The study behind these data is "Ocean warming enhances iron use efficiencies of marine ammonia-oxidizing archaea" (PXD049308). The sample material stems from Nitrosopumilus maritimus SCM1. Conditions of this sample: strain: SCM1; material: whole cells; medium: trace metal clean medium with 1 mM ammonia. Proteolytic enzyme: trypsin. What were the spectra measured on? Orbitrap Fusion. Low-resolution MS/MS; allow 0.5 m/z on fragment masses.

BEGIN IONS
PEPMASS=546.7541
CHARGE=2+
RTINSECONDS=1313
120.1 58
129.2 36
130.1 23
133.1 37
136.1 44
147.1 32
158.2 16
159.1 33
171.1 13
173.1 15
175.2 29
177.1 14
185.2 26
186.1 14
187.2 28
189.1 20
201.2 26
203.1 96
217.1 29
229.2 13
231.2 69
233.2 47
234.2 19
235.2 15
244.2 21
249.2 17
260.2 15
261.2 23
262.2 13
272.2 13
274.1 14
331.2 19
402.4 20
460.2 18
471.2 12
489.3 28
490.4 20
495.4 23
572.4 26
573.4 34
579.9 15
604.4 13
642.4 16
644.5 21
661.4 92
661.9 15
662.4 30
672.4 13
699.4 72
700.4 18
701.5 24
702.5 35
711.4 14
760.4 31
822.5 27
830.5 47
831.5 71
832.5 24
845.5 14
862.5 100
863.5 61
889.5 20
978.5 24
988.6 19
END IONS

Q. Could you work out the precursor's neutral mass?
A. 1091.494 Da; that is (m/z − 1.00728) times 2.

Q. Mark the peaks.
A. 147.1 (y1 +K), 495.4 (y4 +SNF), 642.4 (y5 +F), 699.4 (y6 +G), 862.5 (y7 +Y), 231.2 (b2 +TE), 129.2 (y1-H2O), 845.5 (y7-NH3), 203.1 (a2), 120.1 (imm F), 136.1 (imm Y), 700.4 (y6 iso1), 863.5 (y7 iso1)

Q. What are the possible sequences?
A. TEYGFSNFK (0.98)